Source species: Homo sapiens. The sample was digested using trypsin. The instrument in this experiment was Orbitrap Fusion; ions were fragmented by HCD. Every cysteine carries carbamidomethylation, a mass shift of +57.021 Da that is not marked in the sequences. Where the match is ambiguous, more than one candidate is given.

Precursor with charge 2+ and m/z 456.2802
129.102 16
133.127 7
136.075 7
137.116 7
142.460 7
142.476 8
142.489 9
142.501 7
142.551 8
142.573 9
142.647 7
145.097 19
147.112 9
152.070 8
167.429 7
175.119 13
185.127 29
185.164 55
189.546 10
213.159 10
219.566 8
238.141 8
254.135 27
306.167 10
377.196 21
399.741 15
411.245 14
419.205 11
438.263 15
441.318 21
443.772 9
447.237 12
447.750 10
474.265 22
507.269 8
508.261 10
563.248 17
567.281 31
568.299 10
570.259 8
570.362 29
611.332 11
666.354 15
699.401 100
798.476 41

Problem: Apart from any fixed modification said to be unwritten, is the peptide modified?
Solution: Yes, this peptide carries a heavy SILAC label on R6 and a SILAC label on K7.

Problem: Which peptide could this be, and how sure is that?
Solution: IVEEQR(+6)K(+4)
Probability: 0.95

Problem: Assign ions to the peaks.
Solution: 441.318 [y3], 570.362 [y4], 699.401 [y5], 798.476 [y6], 399.741 [y6++], 213.159 [b2], 133.127 [y1-H2O], 185.164 [a2]

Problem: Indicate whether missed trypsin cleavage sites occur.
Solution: No.

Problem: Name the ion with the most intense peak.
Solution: You are looking at y5 at m/z 699.401, which corresponds to the last 5 residues (EEQRK), charge 1+.

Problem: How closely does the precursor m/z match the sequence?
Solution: Against the calculated m/z of 456.2813, the error is -2.5 ppm.

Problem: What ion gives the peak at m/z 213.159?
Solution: The peak at m/z 213.159 is assigned to b2, which represents the first 2 residues (IV), charge 1+.